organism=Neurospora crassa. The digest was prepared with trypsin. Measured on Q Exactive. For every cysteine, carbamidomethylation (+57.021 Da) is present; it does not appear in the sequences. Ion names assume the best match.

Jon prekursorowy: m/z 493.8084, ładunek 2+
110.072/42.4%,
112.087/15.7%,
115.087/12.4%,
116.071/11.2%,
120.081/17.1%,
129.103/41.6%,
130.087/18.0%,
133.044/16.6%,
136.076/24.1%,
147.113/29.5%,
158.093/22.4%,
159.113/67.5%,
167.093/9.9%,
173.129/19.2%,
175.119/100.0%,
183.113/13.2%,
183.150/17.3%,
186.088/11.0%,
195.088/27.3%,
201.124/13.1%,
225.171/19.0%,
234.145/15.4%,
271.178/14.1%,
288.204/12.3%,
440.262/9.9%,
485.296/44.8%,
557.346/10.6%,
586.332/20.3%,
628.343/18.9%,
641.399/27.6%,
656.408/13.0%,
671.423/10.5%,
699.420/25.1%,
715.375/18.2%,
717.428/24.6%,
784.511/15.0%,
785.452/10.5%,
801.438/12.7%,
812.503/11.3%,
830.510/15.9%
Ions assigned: 175.119 (y1); 288.204 (y2); 717.428 (y6); 830.510 (y7); 586.332 (b5); 699.420 (b6); 812.503 (b7); 158.093 (y1-NH3); 271.178 (y2-NH3); 671.423 (a6); 784.511 (a7); 485.296 (prec-NH3 2+); 112.087 (immonium R-NH3)
Proposed peptides:
1) RITNTLLR	almost certain
Modified residues: none | Formula: C42H79N15O12 | Calculated monoisotopic mass: 985.6033 Da | Share of listed intensity explained: 38% | Backbone bonds with an ion: 5 of 7 | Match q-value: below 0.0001 | Protein's organism: Neurospora crassa